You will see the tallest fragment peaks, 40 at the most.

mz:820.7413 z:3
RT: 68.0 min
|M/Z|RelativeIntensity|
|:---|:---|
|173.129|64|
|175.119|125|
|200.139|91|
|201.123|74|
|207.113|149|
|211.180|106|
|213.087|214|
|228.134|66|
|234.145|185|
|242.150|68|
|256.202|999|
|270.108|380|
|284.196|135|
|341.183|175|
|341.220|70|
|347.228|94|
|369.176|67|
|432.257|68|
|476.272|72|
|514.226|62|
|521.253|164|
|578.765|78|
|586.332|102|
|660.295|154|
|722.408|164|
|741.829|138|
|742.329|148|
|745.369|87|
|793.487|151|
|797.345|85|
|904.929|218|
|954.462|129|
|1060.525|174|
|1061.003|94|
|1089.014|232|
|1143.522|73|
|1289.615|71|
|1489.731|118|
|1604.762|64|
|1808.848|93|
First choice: (+57.02)-LLGPDVGFDSINDRPMAEELSK - about even, 60%; else something unlisted - about even, 40%
Assignments:
173.129: int(SI-CO)
200.139: int(IN-CO)
201.123: int(SI)
213.087: int(PD)
228.134: int(IN)
234.145: y2
256.202: a2
270.108: int(GPD)
284.196: b2
341.220: b3
347.228: y3
369.176: int(GPDV)
476.272: y4
745.369: y13++
904.929: y16++
954.462: y17++
1089.014: y20++
1289.615: y11
1489.731: y13
1604.762: y14
1808.848: y16

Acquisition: The sample material stems from Escherichia coli. The enzyme used for digestion was trypsin. Note that the data were acquired on Q Exactive with HCD fragmentation.